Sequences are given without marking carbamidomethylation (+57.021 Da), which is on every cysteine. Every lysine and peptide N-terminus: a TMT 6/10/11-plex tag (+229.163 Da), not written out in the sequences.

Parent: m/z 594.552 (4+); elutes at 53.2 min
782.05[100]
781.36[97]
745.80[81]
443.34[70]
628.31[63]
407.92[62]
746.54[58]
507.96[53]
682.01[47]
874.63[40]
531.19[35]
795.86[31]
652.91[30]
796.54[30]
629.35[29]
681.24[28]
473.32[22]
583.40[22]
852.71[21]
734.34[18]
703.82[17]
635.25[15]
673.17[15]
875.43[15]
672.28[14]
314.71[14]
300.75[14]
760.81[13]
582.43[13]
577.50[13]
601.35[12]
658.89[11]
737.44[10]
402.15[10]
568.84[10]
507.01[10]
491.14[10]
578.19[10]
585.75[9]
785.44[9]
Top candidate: unassigned
Precursor neutral mass: 2374.179 Da

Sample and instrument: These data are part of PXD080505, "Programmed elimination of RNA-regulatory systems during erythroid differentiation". The study's record names Homo sapiens and Mus musculus. Experimental condition: material: sorted blood reticulocytes; method: TMT multiplexed, SPS-MS3 with FAIMS; fraction: BPRP fraction 07. The protein sample was treated with trypsin for digestion. The fragments were produced by CID. Fragment masses are of low resolution, good to about 0.5 m/z.